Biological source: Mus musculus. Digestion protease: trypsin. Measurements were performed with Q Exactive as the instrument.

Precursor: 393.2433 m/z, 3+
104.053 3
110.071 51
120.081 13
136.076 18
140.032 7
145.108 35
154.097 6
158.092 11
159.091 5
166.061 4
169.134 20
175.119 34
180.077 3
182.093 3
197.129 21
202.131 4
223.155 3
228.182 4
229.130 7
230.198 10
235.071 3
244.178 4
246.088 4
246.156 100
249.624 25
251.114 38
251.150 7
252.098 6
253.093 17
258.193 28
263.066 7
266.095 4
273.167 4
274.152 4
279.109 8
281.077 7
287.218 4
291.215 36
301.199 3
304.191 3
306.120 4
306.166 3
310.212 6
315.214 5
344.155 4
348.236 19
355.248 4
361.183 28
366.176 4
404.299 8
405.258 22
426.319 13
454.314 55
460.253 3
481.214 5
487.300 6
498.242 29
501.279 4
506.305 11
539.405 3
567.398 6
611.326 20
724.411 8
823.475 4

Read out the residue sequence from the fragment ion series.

The precursor ion at m/z 393.2433 carries charge 3+, so its neutral mass is 1176.708 Da.

Here is the y series, read from the C-terminus and starting from water plus a proton (19.018):
y1 175.119: +156.101 = R
y2 246.156: +71.037 = A
y3 361.183: +115.027 = D
y4 498.242: +137.059 = H
y5 611.326: +113.084 = L/I
y6 724.411: +113.085 = L/I
y7 823.475: +99.064 = V
From the final y ion to the full peptide (MH+): 354.24 = a gap that fits L/I + P, after taking off the terminal +144.10 (order open)

b fragments, read from the N-terminus, starting with one proton (1.007):
b1 258.193: +257.186 = L/I with the terminal +144.10
b2 355.248: +97.055 = P
b3 454.314: +99.066 = V
b4 567.398: +113.084 = L/I

[iTRAQ4plex]-LPVILHDAR matches; calculated mass 1176.710 Da. Note that the steps do not separate L from I.

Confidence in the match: 99%
Peaks accounted for:
  246.156 y2
  454.314 b3
  110.071 Imm-H
  145.108 intact tag
  175.119 y1
  498.242 y4
  361.183 y3
  258.193 b1
  249.624 y4++
  197.129 int(PV)
  611.326 y5
  169.134 int(PV-CO)
  253.093 int(HD)
  426.319 a3
  158.092 y1-NH3
  230.198 a1
  724.411 y6
  229.130 y2-NH3
  251.150 int(LH)
  310.212 int(PVI)
  567.398 b4
  481.214 y4-NH3
  366.176 int(LHD)
  344.155 y3-NH3
  355.248 b2
  823.475 y7
  539.405 a4
  223.155 int(LH-CO)
  306.166 y5++